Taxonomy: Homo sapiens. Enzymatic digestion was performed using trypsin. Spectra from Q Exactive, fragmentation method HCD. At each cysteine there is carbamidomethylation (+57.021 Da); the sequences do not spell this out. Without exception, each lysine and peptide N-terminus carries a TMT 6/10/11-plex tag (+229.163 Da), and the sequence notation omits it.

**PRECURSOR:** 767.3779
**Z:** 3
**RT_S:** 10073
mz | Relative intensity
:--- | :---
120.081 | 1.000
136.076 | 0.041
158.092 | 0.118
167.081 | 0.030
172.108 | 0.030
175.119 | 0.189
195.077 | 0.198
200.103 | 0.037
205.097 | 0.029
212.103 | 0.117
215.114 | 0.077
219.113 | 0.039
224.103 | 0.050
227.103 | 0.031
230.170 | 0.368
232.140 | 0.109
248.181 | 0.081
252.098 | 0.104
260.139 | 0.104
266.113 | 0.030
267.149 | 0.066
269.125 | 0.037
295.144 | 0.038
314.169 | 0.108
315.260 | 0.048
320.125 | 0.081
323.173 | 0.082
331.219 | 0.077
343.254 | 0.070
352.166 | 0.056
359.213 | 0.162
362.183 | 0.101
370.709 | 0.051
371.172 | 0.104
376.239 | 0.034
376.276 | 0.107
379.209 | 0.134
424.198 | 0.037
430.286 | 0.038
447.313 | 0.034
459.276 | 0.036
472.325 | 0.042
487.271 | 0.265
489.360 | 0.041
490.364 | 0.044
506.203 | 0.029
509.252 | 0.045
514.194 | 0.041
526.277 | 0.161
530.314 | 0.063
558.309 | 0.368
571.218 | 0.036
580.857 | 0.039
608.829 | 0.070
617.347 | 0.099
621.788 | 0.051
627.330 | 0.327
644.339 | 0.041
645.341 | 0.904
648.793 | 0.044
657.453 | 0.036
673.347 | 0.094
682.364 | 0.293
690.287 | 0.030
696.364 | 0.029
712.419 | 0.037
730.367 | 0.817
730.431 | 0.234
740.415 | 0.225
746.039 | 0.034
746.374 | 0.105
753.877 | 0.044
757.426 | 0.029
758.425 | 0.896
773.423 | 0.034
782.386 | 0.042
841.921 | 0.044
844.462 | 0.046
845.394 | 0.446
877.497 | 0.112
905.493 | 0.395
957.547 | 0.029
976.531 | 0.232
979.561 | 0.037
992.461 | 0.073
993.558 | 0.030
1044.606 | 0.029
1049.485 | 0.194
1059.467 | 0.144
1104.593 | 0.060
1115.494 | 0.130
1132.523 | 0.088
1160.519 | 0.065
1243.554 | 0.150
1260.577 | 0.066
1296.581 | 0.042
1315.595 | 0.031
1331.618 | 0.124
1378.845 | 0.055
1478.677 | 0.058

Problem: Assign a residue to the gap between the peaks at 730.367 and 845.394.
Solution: Here the gap is 115.027, a match for aspartate (D) with its residue mass of 115.027.

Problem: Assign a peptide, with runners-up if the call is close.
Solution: {"EQASLFAQM(+15.99)GFDGFFFGR": "good"}

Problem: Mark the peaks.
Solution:
120.081	F immonium
158.092	y1-NH3
172.108	internal-QA-CO
175.119	y1
200.103	internal-QA
205.097	internal-GF
215.114	y2-NH3
219.113	internal-FA
230.170	cleaved tag
232.140	y2
267.149	internal-FF-CO
295.144	internal-FF
320.125	internal-GFD
331.219	a1
352.166	internal-GFF
359.213	b1
362.183	y3-NH3
379.209	y3
459.276	a2
487.271	b2
509.252	y4-NH3
526.277	y4
530.314	a3
558.309	b3
617.347	a4
627.330	b4-H2O
645.341	b4
673.347	y5
730.367	y6
730.431	a5
740.415	b5-H2O
746.039	p-CH4SO³⁺
758.425	b5
845.394	y7
877.497	a6
905.493	b6
976.531	b7
992.461	y8
1049.485	y9
1104.593	b8
1132.523	y10-CH4SO
1260.577	y11-CH4SO
1331.618	y12-CH4SO
1478.677	y13-CH4SO

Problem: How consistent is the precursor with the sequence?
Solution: Since the calculated m/z is 767.3718, the error works out to +8.0 ppm.